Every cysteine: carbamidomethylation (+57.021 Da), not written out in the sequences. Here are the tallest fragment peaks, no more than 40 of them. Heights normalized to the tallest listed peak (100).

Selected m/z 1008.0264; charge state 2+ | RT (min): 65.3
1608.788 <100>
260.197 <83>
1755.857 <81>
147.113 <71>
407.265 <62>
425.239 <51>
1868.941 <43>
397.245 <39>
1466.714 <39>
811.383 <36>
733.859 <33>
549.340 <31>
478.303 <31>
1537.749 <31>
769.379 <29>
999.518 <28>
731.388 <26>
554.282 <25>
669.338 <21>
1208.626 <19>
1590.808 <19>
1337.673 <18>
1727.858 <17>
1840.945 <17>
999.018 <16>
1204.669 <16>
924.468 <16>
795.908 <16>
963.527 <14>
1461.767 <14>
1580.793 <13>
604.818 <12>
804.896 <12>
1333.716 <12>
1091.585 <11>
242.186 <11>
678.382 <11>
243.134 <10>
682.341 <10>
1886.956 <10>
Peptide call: [Gln->pyro-Glu]-QSLIEQELQREEAAFLK (0.99)
Modifications: cyclisation to pyroglutamate on the N-terminus
Chemical formula: C89H143N23O30
Error: +0.6 ppm
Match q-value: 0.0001
Protein match: Alanine--tRNA ligase (alaS, P74423)
Location: 347-363
Organism: Synechocystis sp.
Fragment matches:
y1: 147.113
y2-H2O: 242.186
internal IE: 243.134
y2: 260.197
a4: 397.245
y3: 407.265
b4: 425.239
y4: 478.303
y5: 549.340
b5: 554.282
b10++: 604.818
b11++: 669.338
y6: 678.382
b6: 682.341
y12++: 731.388
b12++: 733.859
b13++: 769.379
y13++: 795.908
b14++: 804.896
b7: 811.383
b8: 924.468
y8: 963.527
precursor-H2O++: 999.018
precursor-NH3++: 999.518
y9: 1091.585
y10: 1204.669
b10: 1208.626
y11: 1333.716
b11: 1337.673
y12: 1461.767
b12: 1466.714
b13: 1537.749
a14: 1580.793
y13: 1590.808
b14: 1608.788
a15: 1727.858
b15: 1755.857
a16: 1840.945
b16: 1868.941

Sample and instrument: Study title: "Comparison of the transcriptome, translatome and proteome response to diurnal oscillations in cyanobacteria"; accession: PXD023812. Organism of origin: Synechocystis sp. PCC 6803 substr. GT-I. Sample details: strain: PCC 6803 substrain GT-I; material: cells; medium: BG-11; setting: turbidostat photobioreactor, artificial day-night light regime, 7% CO2. The protein sample was treated with trypsin for digestion. Instrument: Q Exactive HF, HCD.